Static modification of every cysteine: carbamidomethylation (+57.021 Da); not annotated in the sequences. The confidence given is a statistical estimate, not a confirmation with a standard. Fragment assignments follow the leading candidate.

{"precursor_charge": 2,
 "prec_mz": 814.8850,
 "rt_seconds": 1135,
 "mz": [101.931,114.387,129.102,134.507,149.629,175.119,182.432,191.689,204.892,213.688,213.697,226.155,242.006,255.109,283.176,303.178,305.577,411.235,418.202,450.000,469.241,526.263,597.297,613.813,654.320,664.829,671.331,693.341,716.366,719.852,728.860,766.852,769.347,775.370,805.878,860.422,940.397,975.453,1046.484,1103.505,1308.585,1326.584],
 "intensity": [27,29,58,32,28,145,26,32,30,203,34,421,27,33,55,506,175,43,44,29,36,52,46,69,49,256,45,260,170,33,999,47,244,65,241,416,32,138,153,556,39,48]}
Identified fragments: y1 +R = 175.119, y3 +GA = 303.178, y4 +D = 418.202, y7 +P[Oxidation]GK = 716.366, y9 +GS = 860.422, y10 +D = 975.453, y11 +A = 1046.484, y12 +G = 1103.505, y14^2 +PK = 664.829, y15^2 +G = 693.341, y16^2 +A = 728.860, b6 = 526.263, b8 +GA = 654.320, b9 +D = 769.347, b15 = 1326.584, y16-H2O^2 = 719.852, b15-H2O = 1308.585, precursor-H2O^2 = 805.878, internal PK = 226.155, internal GPK = 283.176, internal PKGAD = 469.241
Proposed peptide: GDAGPKGADGSP[Oxidation]GKDGAR (70%) / anything else (30%)

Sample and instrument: The sample material stems from Mus musculus. Sample details: treatment: pulsed SILAC heavy lysine diet. Proteins were cut into peptides with trypsin. Fragmentation = HCD.